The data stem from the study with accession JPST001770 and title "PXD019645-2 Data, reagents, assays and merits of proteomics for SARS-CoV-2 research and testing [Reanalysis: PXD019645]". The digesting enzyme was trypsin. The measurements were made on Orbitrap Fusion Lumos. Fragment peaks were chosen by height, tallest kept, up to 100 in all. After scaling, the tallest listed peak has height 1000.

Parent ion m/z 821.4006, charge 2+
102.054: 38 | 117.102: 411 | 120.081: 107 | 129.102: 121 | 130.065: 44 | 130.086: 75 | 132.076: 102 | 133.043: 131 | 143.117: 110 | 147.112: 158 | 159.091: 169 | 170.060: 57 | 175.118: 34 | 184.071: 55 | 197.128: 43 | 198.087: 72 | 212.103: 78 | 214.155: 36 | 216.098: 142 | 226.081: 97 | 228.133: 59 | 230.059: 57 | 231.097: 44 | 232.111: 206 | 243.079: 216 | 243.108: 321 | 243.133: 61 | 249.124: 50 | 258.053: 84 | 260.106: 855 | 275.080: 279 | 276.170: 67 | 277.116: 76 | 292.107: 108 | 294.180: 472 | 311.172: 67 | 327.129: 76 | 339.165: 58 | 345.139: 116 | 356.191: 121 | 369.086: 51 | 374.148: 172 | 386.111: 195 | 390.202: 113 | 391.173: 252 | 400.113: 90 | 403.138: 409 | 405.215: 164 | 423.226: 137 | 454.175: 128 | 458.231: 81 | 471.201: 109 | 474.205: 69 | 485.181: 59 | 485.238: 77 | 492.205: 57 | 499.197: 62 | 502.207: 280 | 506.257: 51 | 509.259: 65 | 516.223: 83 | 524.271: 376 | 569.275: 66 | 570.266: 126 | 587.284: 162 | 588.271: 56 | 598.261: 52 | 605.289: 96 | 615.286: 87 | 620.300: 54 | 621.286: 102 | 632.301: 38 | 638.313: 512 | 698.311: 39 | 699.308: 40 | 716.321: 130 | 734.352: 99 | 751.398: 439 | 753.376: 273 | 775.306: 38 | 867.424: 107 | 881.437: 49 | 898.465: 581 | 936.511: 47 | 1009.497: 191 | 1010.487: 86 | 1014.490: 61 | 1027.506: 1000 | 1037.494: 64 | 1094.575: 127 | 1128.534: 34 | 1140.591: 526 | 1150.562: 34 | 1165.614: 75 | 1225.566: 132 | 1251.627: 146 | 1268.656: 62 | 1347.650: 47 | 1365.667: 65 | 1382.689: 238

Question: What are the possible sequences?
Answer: VC[+57.0215]NQIEFLNTEFK
Confidence in the match: firm

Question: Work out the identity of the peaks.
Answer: 102.054 [immonium E] | 120.081 [immonium F] | 129.102 [y1-H2O+] | 130.086 [y1-NH3+] | 133.043 [immonium C(cam)] | 147.112 [y1+] | 198.087 [internal-NT-H2O] | 216.098 [internal-NT] | 228.133 [internal-LN] | 231.097 [internal-TE] | 232.111 [a2+] | 243.108 [internal-NQ] | 243.133 [internal-IE] | 249.124 [internal-EF-CO] | 260.106 [b2+] | 275.080 [internal-C[+57.0215]N] | 276.170 [y2-H2O+] | 277.116 [internal-EF] | 294.180 [y2+] | 327.129 [internal-NTE-H2O] | 345.139 [internal-NTE] | 356.191 [internal-NQI] | 374.148 [b3+] | 390.202 [internal-IEF] | 403.138 [internal-C[+57.0215]NQ] | 405.215 [y3-H2O+] | 423.226 [y3+] | 485.181 [b4-NH3+] | 485.238 [internal-NQIE] | 492.205 [internal-NTEF] | 502.207 [b4+] | 506.257 [y4-H2O+] | 516.223 [internal-C[+57.0215]NQI] | 524.271 [y4+] | 598.261 [b5-NH3+] | 615.286 [b5+] | 620.300 [y5-H2O+] | 621.286 [y5-NH3+] | 638.313 [y5+] | 751.398 [y6+] | 881.437 [y7-NH3+] | 898.465 [y7+] | 1009.497 [y8-H2O+] | 1010.487 [y8-NH3+] | 1027.506 [y8+] | 1140.591 [y9+] | 1251.627 [y10-NH3+] | 1268.656 [y10+] | 1365.667 [y11-NH3+] | 1382.689 [y11+]

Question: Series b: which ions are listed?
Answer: b2, b3, b4 and b5.

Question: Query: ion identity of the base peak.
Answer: Peak at m/z 1027.506, assigned y8+: the last 8 residues (EFLNTEFK), charge 1+.

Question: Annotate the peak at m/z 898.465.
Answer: The peak at m/z 898.465 comes from y7+, that is, the last 7 residues (FLNTEFK), charge 1+.

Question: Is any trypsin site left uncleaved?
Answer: No missed sites.